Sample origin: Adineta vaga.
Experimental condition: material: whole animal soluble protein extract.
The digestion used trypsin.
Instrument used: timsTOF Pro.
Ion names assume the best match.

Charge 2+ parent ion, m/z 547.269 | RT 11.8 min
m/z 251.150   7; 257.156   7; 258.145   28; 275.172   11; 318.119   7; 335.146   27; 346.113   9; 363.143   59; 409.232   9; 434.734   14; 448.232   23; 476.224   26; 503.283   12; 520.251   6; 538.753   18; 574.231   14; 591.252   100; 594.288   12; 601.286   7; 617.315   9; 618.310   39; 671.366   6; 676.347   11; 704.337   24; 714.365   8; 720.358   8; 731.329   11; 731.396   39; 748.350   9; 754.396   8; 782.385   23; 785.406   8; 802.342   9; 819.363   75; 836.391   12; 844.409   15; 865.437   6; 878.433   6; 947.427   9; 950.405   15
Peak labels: 275.172 [y2]; 503.283 [y4]; 618.310 [y5]; 731.396 [y6]; 434.734 [y7^2]; 363.143 [b3]; 476.224 [b4]; 591.252 [b5]; 704.337 [b6]; 819.363 [b7]; 947.427 [b8]; 258.145 [y2-NH3]; 601.286 [y5-NH3]; 714.365 [y6-NH3]; 346.113 [b3-NH3]; 574.231 [b5-NH3]; 802.342 [b7-NH3]; 335.146 [a3]; 448.232 [a4]; 676.347 [a6]; 538.753 [prec-NH3^2]; 251.150 [int. HL]
Assignment: (pyro)-ENHLDIDQK
Confidence: likely